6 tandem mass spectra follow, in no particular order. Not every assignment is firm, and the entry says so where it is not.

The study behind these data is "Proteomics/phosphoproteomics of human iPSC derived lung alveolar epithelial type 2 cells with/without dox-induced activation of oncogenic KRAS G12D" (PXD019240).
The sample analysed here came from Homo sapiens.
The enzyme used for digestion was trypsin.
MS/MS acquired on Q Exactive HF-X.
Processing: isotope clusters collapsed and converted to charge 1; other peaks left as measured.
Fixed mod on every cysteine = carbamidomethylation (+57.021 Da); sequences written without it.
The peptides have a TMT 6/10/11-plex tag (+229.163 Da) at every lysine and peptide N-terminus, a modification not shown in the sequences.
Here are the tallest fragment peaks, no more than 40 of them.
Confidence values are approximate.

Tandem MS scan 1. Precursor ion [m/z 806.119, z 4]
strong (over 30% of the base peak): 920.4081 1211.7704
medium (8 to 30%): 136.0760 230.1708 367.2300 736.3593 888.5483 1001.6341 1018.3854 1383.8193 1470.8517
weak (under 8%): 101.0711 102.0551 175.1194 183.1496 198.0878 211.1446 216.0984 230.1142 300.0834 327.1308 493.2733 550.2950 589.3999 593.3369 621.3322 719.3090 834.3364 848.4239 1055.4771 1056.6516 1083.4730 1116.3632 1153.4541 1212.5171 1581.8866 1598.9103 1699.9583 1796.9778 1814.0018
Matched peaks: 175.1194 (y1+), 589.3999 (y3+), 888.5483 (y6+), 1001.6341 (y7+), 1211.7704 (y9+), 1383.8193 (y11+), 1470.8517 (y12+), 1598.9103 (y13+), 1699.9583 (y14+), 1814.0018 (y15+), 367.2300 (b1+), 719.3090 (b5+), 834.3364 (b6+), 1116.3632 (b8+), 1581.8866 (y13-NH3+), 1796.9778 (y15-NH3+), 493.2733 (b3-H3PO4+), 550.2950 (b4-H3PO4+), 621.3322 (b5-H3PO4+), 736.3593 (b6-H3PO4+), 1018.3854 (b8-H3PO4+), 183.1496 (internal PL-CO), 198.0878 (internal NT-H2O), 211.1446 (internal PL), 216.0984 (internal NT), 230.1142 (internal TQ), 101.0711 (imm Q), 102.0551 (imm E), 136.0760 (imm Y), 230.1708 (whole tag)
Call: HGS[Phospho]GADS[Phospho]DYENTQSGDPLLGLEGKR - near certain, 98%

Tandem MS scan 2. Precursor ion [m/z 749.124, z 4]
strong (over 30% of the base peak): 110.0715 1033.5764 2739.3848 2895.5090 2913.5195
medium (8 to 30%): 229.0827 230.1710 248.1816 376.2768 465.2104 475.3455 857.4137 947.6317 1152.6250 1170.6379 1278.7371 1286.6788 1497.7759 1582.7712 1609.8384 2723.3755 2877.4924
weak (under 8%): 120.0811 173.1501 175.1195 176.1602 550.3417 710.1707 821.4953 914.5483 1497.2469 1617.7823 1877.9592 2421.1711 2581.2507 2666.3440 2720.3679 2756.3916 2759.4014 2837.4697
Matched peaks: 376.2768 (y1+), 475.3455 (y2+), 947.6317 (y4+), 1278.7371 (y7+), 1609.8384 (y10+), 914.5483 (b5-H3PO4+), 1286.6788 (b8-H3PO4+), 1617.7823 (b11-H3PO4+), 2421.1711 (b16-H3PO4+), 1497.2469 (p++), 230.1710 (whole tag)
Call: S[Phospho]GKNSQEDSEDSEDKDVK - toss-up, 55% / SGKNS[Phospho]QEDSEDSEDKDVK - long shot, 35%

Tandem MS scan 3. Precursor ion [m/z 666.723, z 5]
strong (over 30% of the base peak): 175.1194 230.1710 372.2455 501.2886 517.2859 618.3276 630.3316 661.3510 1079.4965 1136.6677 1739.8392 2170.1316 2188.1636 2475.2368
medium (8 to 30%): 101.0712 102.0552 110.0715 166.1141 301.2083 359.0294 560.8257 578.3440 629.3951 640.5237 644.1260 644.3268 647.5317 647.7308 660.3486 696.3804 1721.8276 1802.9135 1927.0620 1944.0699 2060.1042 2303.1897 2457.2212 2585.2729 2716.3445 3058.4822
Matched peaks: 175.1194 (y1+), 166.1141 (y2++), 517.2859 (y4+), 301.2083 (b1+), 372.2455 (b2+), 501.2886 (b3+), 630.3316 (b4+), 1944.0699 (y14-H3PO4+), 101.0712 (imm Q), 102.0552 (imm E), 230.1710 (whole tag)
Call: AAEEQGDDQDSEKSKPAGS[Phospho]DGERR - long shot, 35% / AAEEQGDDQDS[Phospho]EKSKPAGSDGERR - long shot, 30% / AAEEQGDDQDSEKS[Phospho]KPAGSDGERR - long shot, 25%

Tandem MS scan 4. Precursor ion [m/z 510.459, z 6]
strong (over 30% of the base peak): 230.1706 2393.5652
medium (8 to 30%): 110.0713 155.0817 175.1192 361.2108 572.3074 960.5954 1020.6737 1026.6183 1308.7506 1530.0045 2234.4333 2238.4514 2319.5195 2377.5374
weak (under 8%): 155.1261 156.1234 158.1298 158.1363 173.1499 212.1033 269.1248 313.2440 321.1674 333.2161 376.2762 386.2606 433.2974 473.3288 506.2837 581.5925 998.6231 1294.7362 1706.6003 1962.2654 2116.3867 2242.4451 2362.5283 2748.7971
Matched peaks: 175.1192 (y1+), 506.2837 (y4+), 960.5954 (y6+), 1308.7506 (y10+), 361.2108 (b1+), 572.3074 (b4+), 1026.6183 (b6+), 1294.7362 (b10+), 333.2161 (a1+), 998.6231 (a6+), 212.1033 (internal PGG), 269.1248 (internal PGGG), 110.0713 (imm H), 230.1706 (whole tag)
Call: MPGGPKPGGGPGLSTPGGHPKPPHR - very likely, 90%

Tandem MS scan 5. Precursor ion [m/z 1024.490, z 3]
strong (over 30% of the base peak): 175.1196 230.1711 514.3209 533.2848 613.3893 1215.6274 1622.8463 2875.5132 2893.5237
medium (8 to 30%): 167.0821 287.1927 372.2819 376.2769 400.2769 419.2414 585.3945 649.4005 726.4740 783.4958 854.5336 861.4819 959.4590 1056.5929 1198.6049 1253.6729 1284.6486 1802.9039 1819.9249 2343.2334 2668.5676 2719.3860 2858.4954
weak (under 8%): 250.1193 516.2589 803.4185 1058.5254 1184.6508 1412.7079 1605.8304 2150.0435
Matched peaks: 175.1196 (y1+), 419.2414 (y3+), 533.2848 (y4+), 1215.6274 (y10+), 287.1927 (b1+), 400.2769 (b2+), 514.3209 (b3+), 613.3893 (b4+), 726.4740 (b5+), 783.4958 (b6+), 854.5336 (b7+), 1056.5929 (b9+), 1184.6508 (b10+), 516.2589 (y4-NH3+), 1198.6049 (y10-NH3+), 1284.6486 (y11-H3PO4+), 1412.7079 (y12-H3PO4+), 1622.8463 (y14-H3PO4+), 959.4590 (y16-H3PO4++), 1253.6729 (b11-H3PO4+), 372.2819 (a2+), 585.3945 (a4+), 230.1711 (whole tag)
Call: GLNVIGASDQS[Phospho]PLQS[Phospho]PSNLRDNPFR - near certain, 99%

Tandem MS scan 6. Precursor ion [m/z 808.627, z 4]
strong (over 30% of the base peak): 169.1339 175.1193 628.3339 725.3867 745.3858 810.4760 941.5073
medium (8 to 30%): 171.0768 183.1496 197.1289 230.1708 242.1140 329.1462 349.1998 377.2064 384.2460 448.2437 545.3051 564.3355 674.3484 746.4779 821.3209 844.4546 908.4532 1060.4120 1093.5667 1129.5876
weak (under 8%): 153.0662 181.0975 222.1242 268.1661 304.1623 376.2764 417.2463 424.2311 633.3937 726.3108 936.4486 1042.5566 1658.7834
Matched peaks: 175.1193 (y1+), 304.1623 (y2+), 417.2463 (y3+), 674.3484 (y5+), 745.3858 (y6+), 844.4546 (y7+), 941.5073 (y8+), 1042.5566 (y9+), 1129.5876 (y10+), 377.2064 (b1+), 448.2437 (b2+), 726.3108 (b4+), 936.4486 (b6+), 384.2460 (b2-CH4SO+), 628.3339 (b4-H3PO4+), 725.3867 (b5-H3PO4+), 1658.7834 (b13-H3PO4+), 908.4532 (a6+), 169.1339 (internal PV-CO), 197.1289 (internal PV), 268.1661 (internal PVA), 329.1462 (internal AEQ), 230.1708 (whole tag)
Call: M[Oxidation]APT[Phospho]PIPTRS[Phospho]PSDSSTASTPVAEQIER - toss-up, 55% / M[Oxidation]APT[Phospho]PIPTRSPS[Phospho]DSSTASTPVAEQIER - long shot, 15% / M[Oxidation]APT[Phospho]PIPT[Phospho]RSPSDSSTASTPVAEQIER - long shot, 10% / M[Oxidation]APT[Phospho]PIPTRSPSDSS[Phospho]TASTPVAEQIER - long shot, 5%